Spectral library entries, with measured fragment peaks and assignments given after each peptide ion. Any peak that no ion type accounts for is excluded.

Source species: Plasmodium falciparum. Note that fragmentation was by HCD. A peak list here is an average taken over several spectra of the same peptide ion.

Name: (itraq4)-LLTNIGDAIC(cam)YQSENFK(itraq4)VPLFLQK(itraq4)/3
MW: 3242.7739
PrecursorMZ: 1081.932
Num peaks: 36
136.076 9 immonium Y
145.108 25 intact tag
230.199 12 a1
258.194 38 b1
291.216 34 y1
358.212 8 int. PLF
371.278 17 b2
402.248 8 y2-NH3
419.275 22 y2
454.315 22 b3-H2O
472.328 13 b3
532.359 21 y3
568.358 16 b4-H2O
586.369 68 b4
671.461 9 a5
679.429 17 y4
699.453 49 b5
756.476 9 b6
761.474 9 y10 2+
869.508 10 y12 2+
871.496 22 b7
889.565 100 y6
942.544 15 b8
988.635 21 y7
1055.624 9 b9
1075.934 13 prec-H2O 3+
1095.090 14 y15 2+
1128.580 15 b17 2+
1129.096 11 b17 2+ isotope
1178.119 8 b18 2+
1178.622 16 b18 2+ isotope
1187.151 13 y17 2+
1187.654 21 y17 2+ isotope
1273.173 23 y19 2+
1329.712 11 y20 2+
1386.733 11 y21 2+
Assignment confidence: 99%

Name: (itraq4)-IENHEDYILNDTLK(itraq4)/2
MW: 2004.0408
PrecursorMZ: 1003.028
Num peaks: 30
110.072 17 immonium H
136.076 14 immonium Y
145.109 34 intact tag
230.198 8 a1
252.110 7 int. NH
258.194 12 b1
291.216 100 y1
387.238 12 b2
404.299 33 y2
473.285 6 a3
501.282 31 b3
505.349 46 y3
523.241 9 b7 2+
610.345 18 a4
620.375 13 y4
638.341 20 b4
734.422 19 y5
739.386 6 a5
767.386 13 b5
847.508 24 y6
865.388 7 b6-NH3
882.412 33 b6
960.584 7 y7
994.520 11 prec-NH3 2+
1017.486 8 a7
1045.472 15 b7
1123.652 15 y8
1158.559 12 b8
1238.687 10 y9
1367.726 8 y10
Assignment confidence: 99%